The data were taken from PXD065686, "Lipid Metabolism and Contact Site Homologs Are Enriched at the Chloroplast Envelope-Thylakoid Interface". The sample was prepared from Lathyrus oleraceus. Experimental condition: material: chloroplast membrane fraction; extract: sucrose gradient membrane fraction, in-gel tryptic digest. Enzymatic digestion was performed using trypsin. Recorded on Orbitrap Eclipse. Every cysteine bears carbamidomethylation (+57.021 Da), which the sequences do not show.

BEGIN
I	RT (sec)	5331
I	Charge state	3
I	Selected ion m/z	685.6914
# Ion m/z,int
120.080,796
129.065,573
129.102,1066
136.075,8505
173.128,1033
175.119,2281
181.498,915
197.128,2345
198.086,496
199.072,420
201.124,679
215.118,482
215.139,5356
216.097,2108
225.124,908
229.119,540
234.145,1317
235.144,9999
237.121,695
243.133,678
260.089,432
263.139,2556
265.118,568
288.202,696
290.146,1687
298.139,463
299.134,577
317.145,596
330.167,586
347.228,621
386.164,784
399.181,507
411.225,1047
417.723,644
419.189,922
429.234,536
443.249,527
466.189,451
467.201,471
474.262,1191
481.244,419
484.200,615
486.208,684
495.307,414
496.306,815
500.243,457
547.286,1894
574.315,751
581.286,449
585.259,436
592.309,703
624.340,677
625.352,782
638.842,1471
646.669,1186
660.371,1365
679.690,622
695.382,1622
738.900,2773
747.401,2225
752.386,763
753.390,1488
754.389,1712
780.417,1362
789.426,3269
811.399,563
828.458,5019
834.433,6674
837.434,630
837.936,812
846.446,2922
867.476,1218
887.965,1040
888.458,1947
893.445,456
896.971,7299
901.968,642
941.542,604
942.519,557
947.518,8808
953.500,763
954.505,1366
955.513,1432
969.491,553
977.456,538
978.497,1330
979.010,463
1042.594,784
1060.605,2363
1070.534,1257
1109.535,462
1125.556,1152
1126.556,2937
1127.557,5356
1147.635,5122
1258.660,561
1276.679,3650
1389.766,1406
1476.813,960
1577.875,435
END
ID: VYTNTSLESILSSIKEDR
Confidence: 99%
Modifications: none; Elemental formula: C88H147N23O33; Monoisotopic mass: 2054.0532 Da; Precursor error: -0.4 ppm; Share of listed intensity explained: 67%; Bonds covered: 17 of 17; Source protein: DUF7755 domain-containing protein (KIW84_071858, A0A9D4VLN9); Protein positions: 76-93; Organism: Pisum sativum; Observed mass: 2054.052 Da; Order not shown by the fragments: none
Peak labels:
mz,ion
136.075,immonium Y
173.128,SL-CO internal
175.119,y1
198.086,TN-H2O internal
201.124,SL internal
215.139,LE-CO internal
216.097,TN internal
225.124,LE-H2O internal
235.144,a2
243.133,LE internal
263.139,b2
265.118,YT internal
290.146,y2
299.134,TNT-H2O internal
317.145,TNT internal
330.167,SLE internal
417.723,y7(2+)
419.189,y3
443.249,LESI internal
474.262,y8(2+)
547.286,y4
574.315,y10(2+)
638.842,y11(2+)
660.371,y5
679.690,precursor-H2O(3+)
695.382,y12(2+)
738.900,y13(2+)
747.401,y6
780.417,y14-H2O(2+)
789.426,y14(2+)
834.433,y7
837.434,y15-H2O(2+)
837.936,y15-NH3(2+)
846.446,y15(2+)
887.965,y16-H2O(2+)
888.458,y16-NH3(2+)
896.971,y16(2+)
947.518,y8
969.491,y17-H2O(2+)
977.456,b9-H2O
978.497,y17(2+)
1042.594,y9-H2O
1060.605,y9
1147.635,y10
1258.660,y11-H2O
1276.679,y11
1389.766,y12